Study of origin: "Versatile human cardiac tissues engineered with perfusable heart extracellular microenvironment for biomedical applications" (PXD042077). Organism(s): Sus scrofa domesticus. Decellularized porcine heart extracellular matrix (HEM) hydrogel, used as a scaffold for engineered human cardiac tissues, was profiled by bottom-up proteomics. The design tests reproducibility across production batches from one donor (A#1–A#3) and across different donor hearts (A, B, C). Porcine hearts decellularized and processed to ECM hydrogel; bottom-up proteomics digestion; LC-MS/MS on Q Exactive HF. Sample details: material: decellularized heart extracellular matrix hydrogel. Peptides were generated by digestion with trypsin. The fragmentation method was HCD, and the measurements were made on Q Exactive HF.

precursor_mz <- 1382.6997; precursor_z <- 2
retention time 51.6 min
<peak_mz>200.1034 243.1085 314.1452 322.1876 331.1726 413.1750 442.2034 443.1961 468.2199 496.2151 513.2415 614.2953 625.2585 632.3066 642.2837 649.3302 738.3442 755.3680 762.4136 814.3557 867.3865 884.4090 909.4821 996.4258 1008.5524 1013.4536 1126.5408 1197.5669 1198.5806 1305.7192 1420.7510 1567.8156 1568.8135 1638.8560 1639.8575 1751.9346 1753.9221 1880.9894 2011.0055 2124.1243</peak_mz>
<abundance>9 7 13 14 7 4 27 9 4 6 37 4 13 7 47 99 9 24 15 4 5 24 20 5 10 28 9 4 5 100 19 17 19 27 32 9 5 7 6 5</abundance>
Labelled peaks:
ion	m/z
y2	322.19
y5	649.33
y6	762.41
y7	909.48
y8	1008.55
y11	1305.72
y12	1420.75
y13	1567.82
y14	1638.86
y15	1751.93
y16	1880.99
b2	200.10
b3	314.15
b4	442.20
b5	513.24
b6	642.28
b7	755.37
b8	884.41
b9	1013.45
b10	1126.54
b11	1197.57
y5-NH3	632.31
b5-NH3	496.22
b6-NH3	625.26
b7-NH3	738.34
b8-NH3	867.39
b9-NH3	996.43
int NQ	243.11
b11 M+1	1198.58
y13 M+1	1568.81
y14 M+1	1639.86
Proposed peptides: {"[Carbamidomethyl]-AANQAELEEIAFDPSLVFIPTEFR": "75%"}